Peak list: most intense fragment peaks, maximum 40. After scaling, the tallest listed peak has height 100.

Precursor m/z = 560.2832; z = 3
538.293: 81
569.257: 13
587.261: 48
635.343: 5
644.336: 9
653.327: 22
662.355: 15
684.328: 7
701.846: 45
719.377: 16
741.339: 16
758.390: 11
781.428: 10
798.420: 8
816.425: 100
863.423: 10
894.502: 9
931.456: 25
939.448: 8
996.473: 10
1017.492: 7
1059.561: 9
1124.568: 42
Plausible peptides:
1. YIDDLKDPGPTGKPY (very strong)
Molecular formula: C77H115N17O25
Calculated monoisotopic mass: 1677.8250 Da
Error: +1.6 ppm
Backbone bonds with an ion: 8 of 14
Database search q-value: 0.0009
Measured neutral mass: 1677.828 Da
Termini: one end was not made by the enzyme
Order not shown by the fragments: D4-L5, P10-Y15
Interpreted peaks: y12 2+ at 644.336; y6 at 662.355; y13 2+ at 701.846; y7 at 719.377; y14 2+ at 758.390; y8-H2O at 798.420; y8 at 816.425; b7 at 863.423; y9 at 931.456; b9 at 1017.492; y10 at 1059.561

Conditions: Species: Arabidopsis thaliana. Sample details: strain: Col-0; time: 2.5 weeks growth; medium: soil, 16 hour photoperiod. Peptides were generated by digestion with trypsin. Source instrument: Q Exactive.